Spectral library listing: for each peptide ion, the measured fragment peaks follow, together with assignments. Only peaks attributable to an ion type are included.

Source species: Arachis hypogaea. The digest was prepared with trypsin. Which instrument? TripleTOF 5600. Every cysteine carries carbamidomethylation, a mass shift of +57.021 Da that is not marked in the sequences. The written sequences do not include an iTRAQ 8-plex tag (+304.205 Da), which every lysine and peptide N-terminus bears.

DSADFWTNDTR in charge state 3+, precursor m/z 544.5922
158.090 118 "y1-NH3"
259.141 110 "y2-NH3"
276.165 920 "y2"
374.173 92 "y3-NH3"
420.239 359 "b1"
489.255 171 "b2-H2O"
507.264 269 "b2"
578.309 96 "b3"
606.295 755 "y5"
693.339 999 "b4"
792.360 381 "y6"
840.394 112 "b5"
Conf.: 0.99